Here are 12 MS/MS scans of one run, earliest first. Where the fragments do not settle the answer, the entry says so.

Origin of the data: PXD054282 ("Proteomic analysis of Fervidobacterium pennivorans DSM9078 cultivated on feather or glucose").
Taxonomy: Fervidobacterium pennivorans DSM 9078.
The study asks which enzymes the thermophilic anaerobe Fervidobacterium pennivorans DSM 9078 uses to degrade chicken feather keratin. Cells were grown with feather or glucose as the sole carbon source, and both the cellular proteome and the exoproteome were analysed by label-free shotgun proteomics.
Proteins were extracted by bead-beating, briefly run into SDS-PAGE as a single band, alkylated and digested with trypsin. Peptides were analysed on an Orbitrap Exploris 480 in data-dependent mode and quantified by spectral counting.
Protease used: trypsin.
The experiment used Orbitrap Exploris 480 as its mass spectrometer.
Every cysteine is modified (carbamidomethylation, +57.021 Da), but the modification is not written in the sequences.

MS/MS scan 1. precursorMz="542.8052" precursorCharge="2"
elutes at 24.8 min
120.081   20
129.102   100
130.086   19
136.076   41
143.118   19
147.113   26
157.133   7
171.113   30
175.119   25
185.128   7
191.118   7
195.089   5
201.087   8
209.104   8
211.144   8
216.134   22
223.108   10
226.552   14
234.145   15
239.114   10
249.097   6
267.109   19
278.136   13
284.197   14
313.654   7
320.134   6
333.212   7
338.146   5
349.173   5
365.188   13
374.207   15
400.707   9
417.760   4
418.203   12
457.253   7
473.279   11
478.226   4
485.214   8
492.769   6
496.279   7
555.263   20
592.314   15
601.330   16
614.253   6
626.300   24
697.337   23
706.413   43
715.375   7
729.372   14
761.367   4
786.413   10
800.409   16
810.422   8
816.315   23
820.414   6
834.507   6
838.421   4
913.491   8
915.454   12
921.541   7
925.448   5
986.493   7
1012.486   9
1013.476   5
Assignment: VAIAHGMASVK selected as M+1 (99%)
Molecular formula: C47H82N14O13S
Share of listed intensity explained: 36%
Cleavages seen: 8 of 10
Matched peaks:
120.081   20 unknown
129.102   100 y1-H2O
130.086   19 y1-NH3
136.076   41 unknown
143.118   19 a2
147.113   26 y1
157.133   7 unknown
171.113   30 b2
175.119   25 unknown
185.128   7 unknown
191.118   7 unknown
195.089   5 unknown
201.087   8 unknown
209.104   8 unknown
211.144   8 unknown
216.134   22 unknown
223.108   10 unknown
226.552   14 unknown
234.145   15 unknown
239.114   10 unknown
249.097   6 unknown
267.109   19 unknown
278.136   13 unknown
284.197   14 b3
313.654   7 unknown
320.134   6 unknown
333.212   7 y3
338.146   5 unknown
349.173   5 unknown
365.188   13 y7++
374.207   15 unknown
400.707   9 y8++
417.760   4 unknown
418.203   12 unknown
457.253   7 y9++
473.279   11 unknown
478.226   4 unknown
485.214   8 unknown
492.769   6 y10++
496.279   7 unknown
555.263   20 unknown
592.314   15 y6
601.330   16 unknown
614.253   6 unknown
626.300   24 unknown
697.337   23 unknown
706.413   43 unknown
715.375   7 unknown
729.372   14 y7
761.367   4 unknown
786.413   10 unknown
800.409   16 y8
810.422   8 unknown
816.315   23 unknown
820.414   6 b9-H2O
834.507   6 unknown
838.421   4 b9
913.491   8 y9
915.454   12 unknown
921.541   7 unknown
925.448   5 unknown
986.493   7 unknown
1012.486   9 unknown
1013.476   5 unknown

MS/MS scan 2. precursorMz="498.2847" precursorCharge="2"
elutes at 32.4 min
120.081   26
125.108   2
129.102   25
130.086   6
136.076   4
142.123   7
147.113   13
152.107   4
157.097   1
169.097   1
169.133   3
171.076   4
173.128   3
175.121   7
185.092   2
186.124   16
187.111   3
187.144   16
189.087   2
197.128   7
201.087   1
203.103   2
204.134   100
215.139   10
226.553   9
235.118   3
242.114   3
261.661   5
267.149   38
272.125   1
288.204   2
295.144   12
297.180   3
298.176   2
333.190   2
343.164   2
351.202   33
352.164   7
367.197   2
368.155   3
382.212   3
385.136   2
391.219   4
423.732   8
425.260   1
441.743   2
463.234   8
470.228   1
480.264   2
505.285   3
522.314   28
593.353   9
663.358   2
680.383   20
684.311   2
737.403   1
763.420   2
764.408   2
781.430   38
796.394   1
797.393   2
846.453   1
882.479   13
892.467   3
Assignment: LTTSAPHLR (99%)
Molecular formula: C43H74N14O13
Error: -1.1 ppm
Share of listed intensity explained: 33%
Cleavages seen: 8 of 8
Specificity: one end was not made by the enzyme
Matched peaks:
120.081   26 unknown
125.108   2 unknown
129.102   25 unknown
130.086   6 unknown
136.076   4 unknown
142.123   7 unknown
147.113   13 unknown
152.107   4 unknown
157.097   1 unknown
169.097   1 unknown
169.133   3 unknown
171.076   4 unknown
173.128   3 unknown
175.121   7 y1
185.092   2 unknown
186.124   16 unknown
187.111   3 unknown
187.144   16 a2
189.087   2 unknown
197.128   7 b2-H2O
201.087   1 unknown
203.103   2 unknown
204.134   100 unknown
215.139   10 b2
226.553   9 unknown
235.118   3 unknown
242.114   3 unknown
261.661   5 y4++
267.149   38 unknown
272.125   1 unknown
288.204   2 y2
295.144   12 unknown
297.180   3 y5++
298.176   2 b3-H2O
333.190   2 unknown
343.164   2 unknown
351.202   33 unknown
352.164   7 unknown
367.197   2 unknown
368.155   3 unknown
382.212   3 y7-H2O++
385.136   2 unknown
391.219   4 y7++
423.732   8 unknown
425.260   1 y3
441.743   2 y8++
463.234   8 unknown
470.228   1 unknown
480.264   2 unknown
505.285   3 y4-NH3
522.314   28 y4
593.353   9 y5
663.358   2 y6-NH3
680.383   20 y6
684.311   2 unknown
737.403   1 unknown
763.420   2 y7-H2O
764.408   2 y7-NH3
781.430   38 y7
796.394   1 unknown
797.393   2 unknown
846.453   1 unknown
882.479   13 y8
892.467   3 unknown

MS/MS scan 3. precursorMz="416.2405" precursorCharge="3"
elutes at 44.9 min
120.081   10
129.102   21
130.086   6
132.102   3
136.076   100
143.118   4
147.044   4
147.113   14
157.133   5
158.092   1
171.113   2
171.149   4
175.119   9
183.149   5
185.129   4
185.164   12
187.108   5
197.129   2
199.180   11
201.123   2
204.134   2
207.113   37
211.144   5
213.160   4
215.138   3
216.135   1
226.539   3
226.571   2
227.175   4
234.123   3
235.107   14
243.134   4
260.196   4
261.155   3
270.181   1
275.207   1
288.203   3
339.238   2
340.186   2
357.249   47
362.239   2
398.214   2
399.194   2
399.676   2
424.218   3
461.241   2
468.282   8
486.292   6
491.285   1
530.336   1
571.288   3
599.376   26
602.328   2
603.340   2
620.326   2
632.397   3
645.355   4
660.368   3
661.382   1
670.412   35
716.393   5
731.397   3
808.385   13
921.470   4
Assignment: LLVIGMEESKK (90%)
Molecular formula: C55H99N13O17S
Error: -0.5 ppm
Share of listed intensity explained: 16%
Cleavages seen: 8 of 10
Specificity: one end was not made by the enzyme
Matched peaks:
120.081   10 unknown
129.102   21 y1-H2O
130.086   6 y1-NH3
132.102   3 unknown
136.076   100 unknown
143.118   4 unknown
147.044   4 unknown
147.113   14 y1
157.133   5 unknown
158.092   1 unknown
171.113   2 unknown
171.149   4 unknown
175.119   9 unknown
183.149   5 unknown
185.129   4 unknown
185.164   12 unknown
187.108   5 unknown
197.129   2 unknown
199.180   11 a2
201.123   2 unknown
204.134   2 unknown
207.113   37 unknown
211.144   5 unknown
213.160   4 unknown
215.138   3 unknown
216.135   1 unknown
226.539   3 unknown
226.571   2 unknown
227.175   4 b2
234.123   3 unknown
235.107   14 unknown
243.134   4 unknown
260.196   4 unknown
261.155   3 unknown
270.181   1 unknown
275.207   1 y2
288.203   3 unknown
339.238   2 unknown
340.186   2 unknown
357.249   47 unknown
362.239   2 y3
398.214   2 unknown
399.194   2 unknown
399.676   2 unknown
424.218   3 unknown
461.241   2 y8++
468.282   8 unknown
486.292   6 unknown
491.285   1 y4
530.336   1 unknown
571.288   3 unknown
599.376   26 unknown
602.328   2 unknown
603.340   2 unknown
620.326   2 y5
632.397   3 unknown
645.355   4 unknown
660.368   3 unknown
661.382   1 unknown
670.412   35 unknown
716.393   5 unknown
731.397   3 unknown
808.385   13 y7
921.470   4 y8

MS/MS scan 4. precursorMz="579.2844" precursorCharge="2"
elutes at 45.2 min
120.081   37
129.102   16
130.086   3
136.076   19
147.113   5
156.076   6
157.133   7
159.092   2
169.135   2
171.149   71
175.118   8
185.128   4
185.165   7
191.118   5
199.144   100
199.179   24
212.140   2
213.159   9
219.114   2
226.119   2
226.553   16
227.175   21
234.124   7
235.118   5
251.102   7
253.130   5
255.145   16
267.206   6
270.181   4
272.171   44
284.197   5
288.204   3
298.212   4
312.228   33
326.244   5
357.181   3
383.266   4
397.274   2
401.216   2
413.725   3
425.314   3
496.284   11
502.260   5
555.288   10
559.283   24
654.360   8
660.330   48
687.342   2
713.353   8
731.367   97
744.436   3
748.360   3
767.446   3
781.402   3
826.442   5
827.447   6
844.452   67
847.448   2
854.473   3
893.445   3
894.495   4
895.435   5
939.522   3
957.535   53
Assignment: GDMSLVGPRPE (30%); alternatively GDMSIVGPRPE (30%); alternatively something unlisted (40%)
Matched peaks (first sequence):
120.081   37 unknown
129.102   16 unknown
130.086   3 unknown
136.076   19 unknown
147.113   5 unknown
156.076   6 unknown
157.133   7 unknown
159.092   2 unknown
169.135   2 unknown
171.149   71 unknown
175.118   8 unknown
185.128   4 unknown
185.165   7 unknown
191.118   5 unknown
199.144   100 unknown
199.179   24 unknown
212.140   2 unknown
213.159   9 unknown
219.114   2 unknown
226.119   2 unknown
226.553   16 unknown
227.175   21 unknown
234.124   7 unknown
235.118   5 unknown
251.102   7 unknown
253.130   5 unknown
255.145   16 unknown
267.206   6 unknown
270.181   4 unknown
272.171   44 unknown
284.197   5 unknown
288.204   3 unknown
298.212   4 unknown
312.228   33 unknown
326.244   5 unknown
357.181   3 unknown
383.266   4 unknown
397.274   2 unknown
401.216   2 y3
413.725   3 unknown
425.314   3 unknown
496.284   11 unknown
502.260   5 unknown
555.288   10 y5
559.283   24 unknown
654.360   8 y6
660.330   48 unknown
687.342   2 unknown
713.353   8 unknown
731.367   97 unknown
744.436   3 unknown
748.360   3 unknown
767.446   3 y7
781.402   3 unknown
826.442   5 unknown
827.447   6 unknown
844.452   67 unknown
847.448   2 unknown
854.473   3 y8
893.445   3 unknown
894.495   4 unknown
895.435   5 b9-H2O
939.522   3 unknown
957.535   53 unknown

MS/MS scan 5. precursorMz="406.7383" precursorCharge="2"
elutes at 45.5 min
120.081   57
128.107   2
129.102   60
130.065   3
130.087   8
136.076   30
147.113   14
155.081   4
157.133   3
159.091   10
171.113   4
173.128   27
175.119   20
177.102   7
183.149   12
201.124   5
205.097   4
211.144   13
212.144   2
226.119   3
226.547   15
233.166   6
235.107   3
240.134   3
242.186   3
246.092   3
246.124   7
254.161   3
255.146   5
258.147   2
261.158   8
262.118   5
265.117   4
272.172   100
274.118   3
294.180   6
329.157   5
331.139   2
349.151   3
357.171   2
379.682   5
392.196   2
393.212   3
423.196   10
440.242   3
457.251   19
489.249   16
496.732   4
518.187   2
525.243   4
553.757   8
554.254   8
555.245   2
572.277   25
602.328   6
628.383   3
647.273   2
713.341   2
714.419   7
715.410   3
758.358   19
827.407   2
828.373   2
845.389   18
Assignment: PLIPMGGK (90%)
Molecular formula: C37H65N9O9S
Error: -0.7 ppm
Share of listed intensity explained: 22%
Cleavages seen: 6 of 7
Matched peaks:
120.081   57 unknown
128.107   2 unknown
129.102   60 y1-H2O
130.065   3 unknown
130.087   8 y1-NH3
136.076   30 unknown
147.113   14 y1
155.081   4 unknown
157.133   3 unknown
159.091   10 unknown
171.113   4 unknown
173.128   27 unknown
175.119   20 unknown
177.102   7 unknown
183.149   12 a2
201.124   5 unknown
205.097   4 unknown
211.144   13 b2
212.144   2 unknown
226.119   3 unknown
226.547   15 unknown
233.166   6 unknown
235.107   3 unknown
240.134   3 unknown
242.186   3 unknown
246.092   3 unknown
246.124   7 unknown
254.161   3 unknown
255.146   5 unknown
258.147   2 unknown
261.158   8 y3
262.118   5 unknown
265.117   4 unknown
272.172   100 unknown
274.118   3 unknown
294.180   6 unknown
329.157   5 unknown
331.139   2 unknown
349.151   3 unknown
357.171   2 unknown
379.682   5 unknown
392.196   2 y4
393.212   3 unknown
423.196   10 unknown
440.242   3 unknown
457.251   19 unknown
489.249   16 y5
496.732   4 unknown
518.187   2 unknown
525.243   4 unknown
553.757   8 unknown
554.254   8 unknown
555.245   2 unknown
572.277   25 unknown
602.328   6 y6
628.383   3 unknown
647.273   2 unknown
713.341   2 unknown
714.419   7 unknown
715.410   3 y7
758.358   19 unknown
827.407   2 unknown
828.373   2 unknown
845.389   18 unknown

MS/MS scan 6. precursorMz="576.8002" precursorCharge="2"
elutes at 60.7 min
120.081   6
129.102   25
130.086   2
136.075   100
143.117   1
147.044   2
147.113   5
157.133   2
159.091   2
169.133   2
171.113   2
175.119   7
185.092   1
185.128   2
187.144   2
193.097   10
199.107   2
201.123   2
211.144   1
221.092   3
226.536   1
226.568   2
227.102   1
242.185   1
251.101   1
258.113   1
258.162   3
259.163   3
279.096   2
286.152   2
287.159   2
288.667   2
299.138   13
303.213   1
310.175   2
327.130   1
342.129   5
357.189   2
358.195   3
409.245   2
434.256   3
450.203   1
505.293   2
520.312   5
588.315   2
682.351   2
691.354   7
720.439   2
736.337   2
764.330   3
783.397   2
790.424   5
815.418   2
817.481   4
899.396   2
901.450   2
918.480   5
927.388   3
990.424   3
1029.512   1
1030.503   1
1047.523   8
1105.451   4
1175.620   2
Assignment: GYDPSLPLYK (85%); alternatively something unlisted (15%)
Molecular formula: C55H81N11O16
Error: -0.4 ppm
Share of listed intensity explained: 55%
Cleavages seen: 5 of 9
Specificity: one end was not made by the enzyme
Matched peaks:
120.081   6 unknown
129.102   25 y1-H2O
130.086   2 y1-NH3
136.075   100 immonium Y
143.117   1 unknown
147.044   2 unknown
147.113   5 y1
157.133   2 unknown
159.091   2 unknown
169.133   2 unknown
171.113   2 unknown
175.119   7 unknown
185.092   1 internal PS
185.128   2 unknown
187.144   2 unknown
193.097   10 a2
199.107   2 unknown
201.123   2 internal SL
211.144   1 internal LP
221.092   3 b2
226.536   1 unknown
226.568   2 unknown
227.102   1 unknown
242.185   1 unknown
251.101   1 internal YD-CO
258.113   1 unknown
258.162   3 unknown
259.163   3 unknown
279.096   2 internal YD
286.152   2 unknown
287.159   2 unknown
288.667   2 unknown
299.138   13 unknown
303.213   1 unknown
310.175   2 y2
327.130   1 unknown
342.129   5 unknown
357.189   2 unknown
358.195   3 unknown
409.245   2 y7++
434.256   3 unknown
450.203   1 unknown
505.293   2 unknown
520.312   5 y4
588.315   2 unknown
682.351   2 unknown
691.354   7 unknown
720.439   2 unknown
736.337   2 unknown
764.330   3 unknown
783.397   2 unknown
790.424   5 unknown
815.418   2 unknown
817.481   4 y7
899.396   2 unknown
901.450   2 unknown
918.480   5 unknown
927.388   3 unknown
990.424   3 unknown
1029.512   1 unknown
1030.503   1 unknown
1047.523   8 unknown
1105.451   4 unknown
1175.620   2 unknown

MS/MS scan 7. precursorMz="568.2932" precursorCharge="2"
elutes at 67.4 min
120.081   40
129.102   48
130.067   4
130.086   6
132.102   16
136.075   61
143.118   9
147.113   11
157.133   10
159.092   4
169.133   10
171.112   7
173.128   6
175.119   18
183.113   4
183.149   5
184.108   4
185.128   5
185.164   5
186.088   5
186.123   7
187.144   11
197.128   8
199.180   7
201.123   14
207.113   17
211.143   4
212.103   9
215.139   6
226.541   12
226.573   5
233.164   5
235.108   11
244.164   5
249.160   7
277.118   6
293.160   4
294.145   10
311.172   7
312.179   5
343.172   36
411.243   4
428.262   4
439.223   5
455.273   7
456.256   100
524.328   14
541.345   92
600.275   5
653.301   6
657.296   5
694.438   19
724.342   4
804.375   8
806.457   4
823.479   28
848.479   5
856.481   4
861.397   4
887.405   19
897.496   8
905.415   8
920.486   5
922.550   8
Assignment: YAVEHGFTVL (75%); alternatively something unlisted (25%)
Matched peaks:
120.081   40 immonium F
129.102   48 unknown
130.067   4 unknown
130.086   6 unknown
132.102   16 y1
136.075   61 immonium Y
143.118   9 unknown
147.113   11 unknown
157.133   10 unknown
159.092   4 unknown
169.133   10 unknown
171.112   7 unknown
173.128   6 unknown
175.119   18 unknown
183.113   4 unknown
183.149   5 unknown
184.108   4 unknown
185.128   5 unknown
185.164   5 unknown
186.088   5 unknown
186.123   7 unknown
187.144   11 unknown
197.128   8 unknown
199.180   7 unknown
201.123   14 unknown
207.113   17 a2
211.143   4 unknown
212.103   9 unknown
215.139   6 unknown
226.541   12 unknown
226.573   5 unknown
233.164   5 unknown
235.108   11 b2
244.164   5 unknown
249.160   7 unknown
277.118   6 unknown
293.160   4 unknown
294.145   10 unknown
311.172   7 unknown
312.179   5 unknown
343.172   36 unknown
411.243   4 unknown
428.262   4 unknown
439.223   5 unknown
455.273   7 unknown
456.256   100 unknown
524.328   14 unknown
541.345   92 unknown
600.275   5 b5
653.301   6 unknown
657.296   5 b6
694.438   19 unknown
724.342   4 unknown
804.375   8 b7
806.457   4 unknown
823.479   28 unknown
848.479   5 unknown
856.481   4 unknown
861.397   4 unknown
887.405   19 b8-H2O
897.496   8 unknown
905.415   8 b8
920.486   5 unknown
922.550   8 unknown

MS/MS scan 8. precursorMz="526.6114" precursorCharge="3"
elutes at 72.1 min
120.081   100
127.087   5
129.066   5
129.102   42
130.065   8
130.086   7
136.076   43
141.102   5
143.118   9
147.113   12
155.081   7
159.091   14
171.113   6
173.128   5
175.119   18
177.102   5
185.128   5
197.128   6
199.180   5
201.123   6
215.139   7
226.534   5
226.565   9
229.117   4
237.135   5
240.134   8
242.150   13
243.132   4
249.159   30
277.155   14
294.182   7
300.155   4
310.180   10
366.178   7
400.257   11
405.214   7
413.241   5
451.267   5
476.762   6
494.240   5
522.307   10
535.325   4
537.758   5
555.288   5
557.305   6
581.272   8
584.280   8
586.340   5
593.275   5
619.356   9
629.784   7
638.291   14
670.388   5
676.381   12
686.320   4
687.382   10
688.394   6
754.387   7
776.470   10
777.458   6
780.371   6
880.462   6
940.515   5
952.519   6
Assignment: VHEFAIGFGPAIYR selected as M+1 (90%)
Molecular formula: C76H109N19O18
Share of listed intensity explained: 39%
Cleavages seen: 10 of 13
Matched peaks:
120.081   100 immonium F
127.087   5 unknown
129.066   5 unknown
129.102   42 unknown
130.065   8 unknown
130.086   7 unknown
136.076   43 immonium Y
141.102   5 unknown
143.118   9 unknown
147.113   12 unknown
155.081   7 unknown
159.091   14 unknown
171.113   6 unknown
173.128   5 unknown
175.119   18 y1
177.102   5 unknown
185.128   5 unknown
197.128   6 unknown
199.180   5 unknown
201.123   6 unknown
215.139   7 unknown
226.534   5 unknown
226.565   9 unknown
229.117   4 unknown
237.135   5 b2
240.134   8 unknown
242.150   13 internal AIG
243.132   4 unknown
249.159   30 unknown
277.155   14 unknown
294.182   7 unknown
300.155   4 unknown
310.180   10 y5++
366.178   7 b3
400.257   11 unknown
405.214   7 unknown
413.241   5 unknown
451.267   5 y3
476.762   6 unknown
494.240   5 unknown
522.307   10 y4
535.325   4 unknown
537.758   5 unknown
555.288   5 unknown
557.305   6 unknown
581.272   8 unknown
584.280   8 b5
586.340   5 unknown
593.275   5 unknown
619.356   9 y5
629.784   7 unknown
638.291   14 unknown
670.388   5 unknown
676.381   12 y6
686.320   4 unknown
687.382   10 unknown
688.394   6 unknown
754.387   7 b7
776.470   10 unknown
777.458   6 unknown
780.371   6 unknown
880.462   6 y8
940.515   5 unknown
952.519   6 unknown

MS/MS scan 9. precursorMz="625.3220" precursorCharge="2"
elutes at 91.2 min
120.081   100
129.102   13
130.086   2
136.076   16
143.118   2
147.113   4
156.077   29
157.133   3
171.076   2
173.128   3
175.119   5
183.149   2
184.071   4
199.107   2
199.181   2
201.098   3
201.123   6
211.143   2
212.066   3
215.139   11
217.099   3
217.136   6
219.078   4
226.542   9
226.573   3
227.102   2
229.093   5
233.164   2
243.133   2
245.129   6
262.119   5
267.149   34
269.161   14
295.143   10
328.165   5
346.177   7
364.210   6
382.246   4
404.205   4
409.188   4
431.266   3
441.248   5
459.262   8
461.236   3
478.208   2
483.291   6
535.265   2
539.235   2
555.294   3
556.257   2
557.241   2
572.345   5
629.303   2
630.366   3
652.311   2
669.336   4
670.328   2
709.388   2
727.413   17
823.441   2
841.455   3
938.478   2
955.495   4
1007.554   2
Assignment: FFNNPFTIIH (99%)
Molecular formula: C62H84N14O14
Error: +0.2 ppm
Share of listed intensity explained: 68%
Cleavages seen: 8 of 9
Specificity: one end was not made by the enzyme
Matched peaks:
120.081   100 immonium F
129.102   13 unknown
130.086   2 unknown
136.076   16 unknown
143.118   2 unknown
147.113   4 unknown
156.077   29 y1
157.133   3 unknown
171.076   2 unknown
173.128   3 unknown
175.119   5 unknown
183.149   2 unknown
184.071   4 unknown
199.107   2 unknown
199.181   2 unknown
201.098   3 internal NN-CO
201.123   6 unknown
211.143   2 unknown
212.066   3 unknown
215.139   11 internal TI
217.099   3 unknown
217.136   6 internal PF-CO
219.078   4 unknown
226.542   9 unknown
226.573   3 unknown
227.102   2 unknown
229.093   5 internal NN
233.164   2 unknown
243.133   2 unknown
245.129   6 internal PF
262.119   5 internal FN
267.149   34 a2
269.161   14 y2
295.143   10 b2
328.165   5 internal PFT-H2O
346.177   7 internal PFT
364.210   6 y6++
382.246   4 y3
404.205   4 unknown
409.188   4 b3
431.266   3 unknown
441.248   5 unknown
459.262   8 internal PFTI
461.236   3 unknown
478.208   2 unknown
483.291   6 y4
535.265   2 unknown
539.235   2 unknown
555.294   3 unknown
556.257   2 unknown
557.241   2 unknown
572.345   5 internal PFTII
629.303   2 unknown
630.366   3 y5
652.311   2 unknown
669.336   4 unknown
670.328   2 unknown
709.388   2 unknown
727.413   17 y6
823.441   2 y7-H2O
841.455   3 y7
938.478   2 y8-NH3
955.495   4 y8
1007.554   2 unknown

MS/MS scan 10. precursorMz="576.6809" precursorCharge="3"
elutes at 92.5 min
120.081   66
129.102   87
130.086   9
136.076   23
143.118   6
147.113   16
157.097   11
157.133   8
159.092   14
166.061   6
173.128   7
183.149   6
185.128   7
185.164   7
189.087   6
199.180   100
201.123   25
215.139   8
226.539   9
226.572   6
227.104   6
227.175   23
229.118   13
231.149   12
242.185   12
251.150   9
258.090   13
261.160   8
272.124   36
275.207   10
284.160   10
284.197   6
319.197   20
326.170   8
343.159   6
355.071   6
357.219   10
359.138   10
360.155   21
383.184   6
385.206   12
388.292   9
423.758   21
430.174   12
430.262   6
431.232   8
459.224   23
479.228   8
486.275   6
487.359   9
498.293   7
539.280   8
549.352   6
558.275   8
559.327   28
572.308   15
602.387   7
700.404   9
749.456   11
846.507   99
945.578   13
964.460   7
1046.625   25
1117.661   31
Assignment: LIGVDIATVPFDVLKK (99%)
Molecular formula: C82H138N18O22
Error: -1.4 ppm
Share of listed intensity explained: 71%
Cleavages seen: 13 of 15
Specificity: one end was not made by the enzyme
Matched peaks:
120.081   66 immonium F
129.102   87 y1-H2O
130.086   9 y1-NH3
136.076   23 unknown
143.118   6 unknown
147.113   16 y1
157.097   11 internal GV
157.133   8 internal IA-CO
159.092   14 unknown
166.061   6 unknown
173.128   7 internal TV-CO
183.149   6 unknown
185.128   7 internal IA
185.164   7 unknown
189.087   6 unknown
199.180   100 a2
201.123   25 internal TV
215.139   8 unknown
226.539   9 unknown
226.572   6 unknown
227.104   6 unknown
227.175   23 b2
229.118   13 internal DI
231.149   12 unknown
242.185   12 internal LK
251.150   9 unknown
258.090   13 unknown
261.160   8 unknown
272.124   36 internal GVD
275.207   10 y2
284.160   10 unknown
284.197   6 b3
319.197   20 unknown
326.170   8 unknown
343.159   6 unknown
355.071   6 unknown
357.219   10 unknown
359.138   10 unknown
360.155   21 internal PFD
383.184   6 unknown
385.206   12 internal IGVD
388.292   9 y3
423.758   21 y7++
430.174   12 unknown
430.262   6 unknown
431.232   8 unknown
459.224   23 internal VPFD
479.228   8 unknown
486.275   6 unknown
487.359   9 y4
498.293   7 b5
539.280   8 unknown
549.352   6 unknown
558.275   8 unknown
559.327   28 unknown
572.308   15 internal PFDVL
602.387   7 y5
700.404   9 internal PFDVLK
749.456   11 y6
846.507   99 y7
945.578   13 y8
964.460   7 unknown
1046.625   25 y9
1117.661   31 y10

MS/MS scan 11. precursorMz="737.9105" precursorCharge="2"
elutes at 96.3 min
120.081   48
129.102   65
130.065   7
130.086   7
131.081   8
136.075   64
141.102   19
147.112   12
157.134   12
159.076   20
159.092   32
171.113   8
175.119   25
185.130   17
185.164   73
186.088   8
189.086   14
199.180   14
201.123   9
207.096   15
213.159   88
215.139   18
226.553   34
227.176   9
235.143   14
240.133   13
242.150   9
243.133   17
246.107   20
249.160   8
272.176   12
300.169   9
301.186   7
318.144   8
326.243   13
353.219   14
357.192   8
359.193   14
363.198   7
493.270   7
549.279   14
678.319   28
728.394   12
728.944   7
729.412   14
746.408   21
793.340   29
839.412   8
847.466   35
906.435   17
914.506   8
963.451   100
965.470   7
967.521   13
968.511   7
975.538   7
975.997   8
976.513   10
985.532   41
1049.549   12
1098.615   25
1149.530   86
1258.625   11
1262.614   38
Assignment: ELFDKIPAAILGTS (90%)
Molecular formula: C68H111N15O21
Error: -1.0 ppm
Share of listed intensity explained: 23%
Cleavages seen: 5 of 13
Specificity: one end was not made by the enzyme
Matched peaks:
120.081   48 immonium F
129.102   65 unknown
130.065   7 unknown
130.086   7 unknown
131.081   8 unknown
136.075   64 unknown
141.102   19 unknown
147.112   12 unknown
157.134   12 unknown
159.076   20 unknown
159.092   32 unknown
171.113   8 unknown
175.119   25 unknown
185.130   17 unknown
185.164   73 unknown
186.088   8 unknown
189.086   14 y2-H2O
199.180   14 unknown
201.123   9 unknown
207.096   15 y2
213.159   88 unknown
215.139   18 a2
226.553   34 unknown
227.176   9 unknown
235.143   14 unknown
240.133   13 internal PAA
242.150   9 unknown
243.133   17 b2
246.107   20 y3-H2O
249.160   8 unknown
272.176   12 unknown
300.169   9 unknown
301.186   7 unknown
318.144   8 unknown
326.243   13 unknown
353.219   14 internal IPAA
357.192   8 unknown
359.193   14 y4-H2O
363.198   7 unknown
493.270   7 b9++
549.279   14 unknown
678.319   28 unknown
728.394   12 b6-H2O
728.944   7 unknown
729.412   14 y8
746.408   21 b6
793.340   29 unknown
839.412   8 unknown
847.466   35 unknown
906.435   17 unknown
914.506   8 unknown
963.451   100 unknown
965.470   7 unknown
967.521   13 b9-H2O
968.511   7 b9-NH3
975.538   7 unknown
975.997   8 unknown
976.513   10 unknown
985.532   41 b9
1049.549   12 unknown
1098.615   25 b10
1149.530   86 unknown
1258.625   11 unknown
1262.614   38 unknown

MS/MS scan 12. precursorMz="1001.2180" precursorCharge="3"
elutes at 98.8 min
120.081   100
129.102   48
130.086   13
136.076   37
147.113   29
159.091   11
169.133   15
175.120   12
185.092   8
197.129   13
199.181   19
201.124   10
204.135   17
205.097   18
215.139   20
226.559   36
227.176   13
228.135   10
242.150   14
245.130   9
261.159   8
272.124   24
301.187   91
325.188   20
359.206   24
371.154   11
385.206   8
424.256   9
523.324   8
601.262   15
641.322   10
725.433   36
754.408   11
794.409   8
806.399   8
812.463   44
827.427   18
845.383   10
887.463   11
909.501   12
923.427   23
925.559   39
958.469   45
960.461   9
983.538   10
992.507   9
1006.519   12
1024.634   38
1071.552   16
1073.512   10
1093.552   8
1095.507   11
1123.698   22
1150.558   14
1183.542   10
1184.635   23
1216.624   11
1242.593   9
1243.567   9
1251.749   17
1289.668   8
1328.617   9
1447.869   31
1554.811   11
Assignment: ILPKEDMPFLPDGTPVQVVLSPLGVPSR (90%)
Molecular formula: C138H225N33O39S
Error: -1.2 ppm
Share of listed intensity explained: 41%
Cleavages seen: 13 of 27
Specificity: one end was not made by the enzyme
Matched peaks:
120.081   100 immonium F
129.102   48 unknown
130.086   13 unknown
136.076   37 unknown
147.113   29 unknown
159.091   11 unknown
169.133   15 unknown
175.120   12 y1
185.092   8 unknown
197.129   13 unknown
199.181   19 a2
201.124   10 unknown
204.135   17 unknown
205.097   18 unknown
215.139   20 unknown
226.559   36 unknown
227.176   13 b2
228.135   10 unknown
242.150   14 unknown
245.130   9 unknown
261.159   8 unknown
272.124   24 unknown
301.187   91 unknown
325.188   20 internal PVQ
359.206   24 y3
371.154   11 unknown
385.206   8 unknown
424.256   9 internal PVQV
523.324   8 internal PVQVV
601.262   15 unknown
641.322   10 unknown
725.433   36 y7
754.408   11 unknown
794.409   8 unknown
806.399   8 unknown
812.463   44 y8
827.427   18 b7
845.383   10 unknown
887.463   11 unknown
909.501   12 y18++
923.427   23 unknown
925.559   39 y9
958.469   45 unknown
960.461   9 unknown
983.538   10 unknown
992.507   9 unknown
1006.519   12 unknown
1024.634   38 y10
1071.552   16 b9
1073.512   10 unknown
1093.552   8 unknown
1095.507   11 unknown
1123.698   22 y11
1150.558   14 unknown
1183.542   10 unknown
1184.635   23 b10
1216.624   11 unknown
1242.593   9 unknown
1243.567   9 unknown
1251.749   17 y12
1289.668   8 unknown
1328.617   9 unknown
1447.869   31 y14
1554.811   11 b14